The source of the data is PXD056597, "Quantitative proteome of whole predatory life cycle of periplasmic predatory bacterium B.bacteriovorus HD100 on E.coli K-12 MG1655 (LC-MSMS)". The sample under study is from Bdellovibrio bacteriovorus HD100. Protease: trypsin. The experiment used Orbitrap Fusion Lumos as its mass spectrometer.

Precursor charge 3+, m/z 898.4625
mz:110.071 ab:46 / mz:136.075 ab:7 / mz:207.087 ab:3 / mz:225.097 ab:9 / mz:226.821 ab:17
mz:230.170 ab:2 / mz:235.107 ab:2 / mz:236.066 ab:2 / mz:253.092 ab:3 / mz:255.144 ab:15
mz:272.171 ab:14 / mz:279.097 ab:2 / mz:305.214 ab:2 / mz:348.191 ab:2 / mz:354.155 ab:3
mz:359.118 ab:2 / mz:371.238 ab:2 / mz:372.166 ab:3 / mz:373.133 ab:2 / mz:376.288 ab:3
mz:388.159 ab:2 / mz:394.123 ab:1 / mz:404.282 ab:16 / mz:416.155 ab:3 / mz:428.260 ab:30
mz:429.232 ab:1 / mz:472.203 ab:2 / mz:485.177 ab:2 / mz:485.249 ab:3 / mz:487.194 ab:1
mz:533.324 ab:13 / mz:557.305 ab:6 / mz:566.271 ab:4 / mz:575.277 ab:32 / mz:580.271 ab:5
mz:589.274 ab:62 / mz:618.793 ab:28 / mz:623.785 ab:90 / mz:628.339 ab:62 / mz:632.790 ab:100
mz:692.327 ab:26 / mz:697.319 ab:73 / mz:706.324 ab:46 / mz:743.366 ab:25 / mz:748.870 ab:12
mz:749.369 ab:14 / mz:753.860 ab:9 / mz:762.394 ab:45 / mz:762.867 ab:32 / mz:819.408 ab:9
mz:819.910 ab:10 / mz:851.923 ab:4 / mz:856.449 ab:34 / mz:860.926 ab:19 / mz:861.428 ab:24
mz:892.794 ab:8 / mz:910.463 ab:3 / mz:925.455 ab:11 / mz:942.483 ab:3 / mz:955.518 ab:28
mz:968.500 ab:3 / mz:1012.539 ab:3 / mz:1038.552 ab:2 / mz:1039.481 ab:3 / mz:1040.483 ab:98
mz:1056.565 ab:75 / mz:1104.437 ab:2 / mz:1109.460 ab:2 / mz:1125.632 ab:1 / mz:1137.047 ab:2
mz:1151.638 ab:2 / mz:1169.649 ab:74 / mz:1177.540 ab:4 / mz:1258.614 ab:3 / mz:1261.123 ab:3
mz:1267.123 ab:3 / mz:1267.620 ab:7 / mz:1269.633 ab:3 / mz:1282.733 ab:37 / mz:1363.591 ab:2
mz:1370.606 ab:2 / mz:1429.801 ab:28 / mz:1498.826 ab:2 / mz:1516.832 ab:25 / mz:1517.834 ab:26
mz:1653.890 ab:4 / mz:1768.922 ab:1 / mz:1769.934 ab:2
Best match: (+304.21)-VEGGDYDHSFIITVLDAEGVPR [0.99]
Calculated monoisotopic mass: 2692.3669 Da; Error: -0.5 ppm; Intensity explained: 87%; Bond coverage: 18 of 21; Protein: Probable signale peptide (Bd2606, Q6MK10); Residues: 161-182; Organism: Bdellovibrio bacteriovorus
Peak annotations: 272.171 y2+; 371.238 y3+; 428.260 y4+; 557.305 y5+; 628.339 y6+; 743.366 y7+; 856.449 y8+; 955.518 y9+; 1056.565 y10+; 1169.649 y11+; 1282.733 y12+; 1429.801 y13+; 1516.832 y14+; 1653.890 y15+; 1768.922 y16+; 404.282 b1+; 533.324 b2+; 762.394 b5+; 925.455 b6+; 1040.483 b7+; 1177.540 b8+; 589.274 b8++; 632.790 b9++; 706.324 b10++; 762.867 b11++; 819.408 b12++; 255.144 y2-NH3+; 1038.552 y10-H2O+; 1151.638 y11-H2O+; 1498.826 y14-H2O+; 580.271 b8-H2O++; 623.785 b9-H2O++; 697.319 b10-H2O++; 753.860 b11-H2O++; 860.926 b13-H2O++; 910.463 b14-H2O++; 376.288 a1+; 207.087 int(HS-H2O); 225.097 int(HS); 235.107 int(SF); 253.092 int(DH); 279.097 int(DY); 348.191 int(SFI); 354.155 int(HSF-H2O); 359.118 int(EGGD); 372.166 int(HSF); 373.133 int(DAEG); 394.123 int(DYD); 416.155 int(YDH); 429.232 int(TVLD); 485.249 int(HSFI); 487.194 int(DHSF); 110.071 Imm-H; 136.075 Imm-Y; 305.214 cleaved tag; 819.910 b12++ isotope; 861.428 b13-H2O++ isotope; 1517.834 y14+ isotope; 1769.934 y16+ isotope